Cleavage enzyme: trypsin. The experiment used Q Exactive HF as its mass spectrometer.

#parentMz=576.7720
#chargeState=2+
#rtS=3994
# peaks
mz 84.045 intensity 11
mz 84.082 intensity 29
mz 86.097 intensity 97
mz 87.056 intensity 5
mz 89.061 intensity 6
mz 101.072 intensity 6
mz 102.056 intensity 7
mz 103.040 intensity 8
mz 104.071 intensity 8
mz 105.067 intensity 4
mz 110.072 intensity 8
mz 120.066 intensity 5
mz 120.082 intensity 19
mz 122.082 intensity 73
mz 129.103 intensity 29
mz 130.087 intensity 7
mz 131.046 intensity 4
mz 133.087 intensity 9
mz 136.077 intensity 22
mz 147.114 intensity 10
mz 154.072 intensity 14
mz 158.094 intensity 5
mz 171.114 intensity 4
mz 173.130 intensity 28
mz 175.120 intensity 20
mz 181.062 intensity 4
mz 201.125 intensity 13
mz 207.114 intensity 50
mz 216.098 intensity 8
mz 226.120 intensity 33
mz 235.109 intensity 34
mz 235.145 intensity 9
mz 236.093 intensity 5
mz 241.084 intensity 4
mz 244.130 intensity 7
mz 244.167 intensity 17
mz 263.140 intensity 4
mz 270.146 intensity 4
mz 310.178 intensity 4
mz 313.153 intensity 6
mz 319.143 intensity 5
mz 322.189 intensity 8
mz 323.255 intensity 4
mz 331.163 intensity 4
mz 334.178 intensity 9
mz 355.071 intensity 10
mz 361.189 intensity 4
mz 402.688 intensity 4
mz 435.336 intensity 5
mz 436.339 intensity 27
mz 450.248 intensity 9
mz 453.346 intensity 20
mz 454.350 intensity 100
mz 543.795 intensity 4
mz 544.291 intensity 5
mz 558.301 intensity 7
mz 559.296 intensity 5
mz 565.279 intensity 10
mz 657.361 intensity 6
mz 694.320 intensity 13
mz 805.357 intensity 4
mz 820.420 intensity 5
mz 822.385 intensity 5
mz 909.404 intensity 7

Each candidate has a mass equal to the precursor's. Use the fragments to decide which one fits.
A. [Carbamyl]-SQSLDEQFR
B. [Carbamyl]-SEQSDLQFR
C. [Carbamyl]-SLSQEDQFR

C: [Carbamyl]-SLSQEDQFR. A count of matched b and y ions gives 5 for A, 4 for B and 10 for C.

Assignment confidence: high, 90%
Fragment ions: 84.045 = imm(E-H2O), 86.097 = imm(L/I), 101.072 = imm(Q), 102.056 = imm(E), 120.082 = imm(F), 131.046 = b1, 158.094 = y1-NH3, 175.120 = y1, 226.120 = b2-H2O, 244.130 = b2, 313.153 = b3-H2O, 322.189 = y2, 331.163 = b3, 402.688 = y6-H2O++, 450.248 = y3, 565.279 = y4, 694.320 = y5, 805.357 = y6-NH3, 822.385 = y6, 909.404 = y7